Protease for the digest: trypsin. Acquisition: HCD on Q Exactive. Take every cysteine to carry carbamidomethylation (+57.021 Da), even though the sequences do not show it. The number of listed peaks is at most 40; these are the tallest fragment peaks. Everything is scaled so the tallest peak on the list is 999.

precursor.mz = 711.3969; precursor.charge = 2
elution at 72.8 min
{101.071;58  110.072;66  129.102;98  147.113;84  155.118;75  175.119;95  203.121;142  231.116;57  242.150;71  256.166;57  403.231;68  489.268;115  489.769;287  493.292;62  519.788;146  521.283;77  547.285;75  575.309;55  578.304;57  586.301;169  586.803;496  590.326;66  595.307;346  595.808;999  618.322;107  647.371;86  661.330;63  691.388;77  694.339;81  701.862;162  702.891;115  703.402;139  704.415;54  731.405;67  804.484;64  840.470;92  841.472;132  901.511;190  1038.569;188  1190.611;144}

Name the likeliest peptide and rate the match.
AALQHGLLSQGAQK
P(correct): 0.99
Other possibilities: none in contention

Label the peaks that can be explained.
147.113 (y_1); 403.231 (y_4); 618.322 (y_6); 731.405 (y_7); 901.511 (y_9); 1038.569 (y_10); 519.788 (y_10(2+)); 256.166 (b_3); 521.283 (b_5); 578.304 (b_6); 691.388 (b_7); 129.102 (y_1-H2O); 575.309 (y_11-NH3(2+)); 493.292 (a_5); 101.071 (Imm-Q); 110.072 (Imm-H)

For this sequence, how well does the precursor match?
The error is +0.4 ppm relative to the theoretical m/z of 711.3966.

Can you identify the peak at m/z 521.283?
It is b_5 at m/z 521.283: the first 5 residues (AALQH), charge 1+.

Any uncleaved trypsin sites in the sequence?
Missed sites: 0.